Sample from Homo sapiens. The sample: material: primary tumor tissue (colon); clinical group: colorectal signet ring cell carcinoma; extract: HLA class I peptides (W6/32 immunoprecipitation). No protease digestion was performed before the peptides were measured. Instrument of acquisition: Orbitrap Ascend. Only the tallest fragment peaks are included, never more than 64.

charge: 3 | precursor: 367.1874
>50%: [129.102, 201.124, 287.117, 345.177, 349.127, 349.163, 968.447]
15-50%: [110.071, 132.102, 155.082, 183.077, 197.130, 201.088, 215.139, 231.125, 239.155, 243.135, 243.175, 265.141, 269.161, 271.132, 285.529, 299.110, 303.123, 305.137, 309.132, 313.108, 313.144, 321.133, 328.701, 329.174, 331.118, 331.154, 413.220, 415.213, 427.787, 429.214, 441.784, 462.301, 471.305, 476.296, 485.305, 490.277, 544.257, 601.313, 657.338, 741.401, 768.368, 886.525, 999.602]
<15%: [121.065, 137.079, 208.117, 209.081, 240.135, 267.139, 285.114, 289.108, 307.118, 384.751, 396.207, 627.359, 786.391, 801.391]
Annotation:
m/z 287.117: y2
m/z 968.447: y8-H2O
m/z 657.338: y5
m/z 215.139: a2
m/z 768.368: y6-H2O
m/z 110.071: immonium H
m/z 544.257: y4
m/z 243.135: b2
m/z 415.213: y3
m/z 429.214: y7 2+
m/z 329.174: y5 2+
m/z 786.391: y6
Best hit: LEAELEKHM 0.99
Modified residues: none
Bond coverage: 6 of 8
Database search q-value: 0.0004
From protein: Ribosome-binding protein 1 (RRBP1, Q9P2E9)